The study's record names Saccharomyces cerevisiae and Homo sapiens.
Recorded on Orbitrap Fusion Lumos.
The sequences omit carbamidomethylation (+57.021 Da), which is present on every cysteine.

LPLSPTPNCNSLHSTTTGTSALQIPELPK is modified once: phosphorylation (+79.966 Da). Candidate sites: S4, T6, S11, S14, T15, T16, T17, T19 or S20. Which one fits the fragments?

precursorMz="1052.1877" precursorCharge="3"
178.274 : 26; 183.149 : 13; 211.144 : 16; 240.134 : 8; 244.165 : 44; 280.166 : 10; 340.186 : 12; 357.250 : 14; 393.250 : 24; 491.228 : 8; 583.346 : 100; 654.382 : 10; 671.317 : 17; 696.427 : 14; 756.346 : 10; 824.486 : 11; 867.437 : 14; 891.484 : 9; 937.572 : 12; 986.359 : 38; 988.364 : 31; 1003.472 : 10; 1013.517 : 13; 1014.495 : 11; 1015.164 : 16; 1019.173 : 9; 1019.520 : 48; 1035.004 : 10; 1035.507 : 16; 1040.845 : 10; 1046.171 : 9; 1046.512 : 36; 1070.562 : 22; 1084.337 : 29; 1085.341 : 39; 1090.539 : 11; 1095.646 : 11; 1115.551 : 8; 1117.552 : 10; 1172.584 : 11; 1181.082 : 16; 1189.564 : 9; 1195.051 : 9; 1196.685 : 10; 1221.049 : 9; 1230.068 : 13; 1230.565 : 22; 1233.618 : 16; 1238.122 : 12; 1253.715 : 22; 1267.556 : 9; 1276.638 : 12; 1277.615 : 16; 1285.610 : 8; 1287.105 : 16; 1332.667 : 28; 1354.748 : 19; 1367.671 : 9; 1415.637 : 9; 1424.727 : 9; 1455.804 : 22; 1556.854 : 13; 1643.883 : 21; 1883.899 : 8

It sits on S4: LPLS[Phospho]PTPNCNSLHSTTTGTSALQIPELPK. Placement on S4 fits b(4) at 491.228 and y(25)^2+ at 1332.667; placement on T6 does not. b(4) at 491.228, y(23)^2+ at 1233.618 and y(25)^2+ at 1332.667 can be matched with the modification on S4, but not with it on S11. y(23)^2+ at 1233.618, y(25)^2+ at 1332.667 and y(16) at 1643.883 will fit S4 but will not fit S14.

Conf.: firm, 98%
Fragment assignments: 244.165 = y(2), 357.250 = y(3), 583.346 = y(5), 696.427 = y(6), 824.486 = y(7), 937.572 = y(8), 1095.646 = y(10), 1196.685 = y(11), 1253.715 = y(12), 1354.748 = y(13), 1455.804 = y(14), 1556.854 = y(15), 1643.883 = y(16), 1233.618 = y(23)^2+, 1332.667 = y(25)^2+, 1014.495 = y(28)^3+, 211.144 = b(2), 491.228 = b(4), 756.346 = b(13)^2+, 1230.068 = b(23)^2+, 393.250 = b(4)-H3PO4, 671.317 = b(6)-H2O, 1276.638 = b(12)-H3PO4, 1181.082 = b(23)-H3PO4^2+, 1277.615 = b(24)-H2O^2+, 183.149 = a(2), 1019.520 = p-H3PO4^3+, 1046.512 = p-NH3^3+, 340.186 = int(IPE), 1230.565 = b(23)^2+ M+1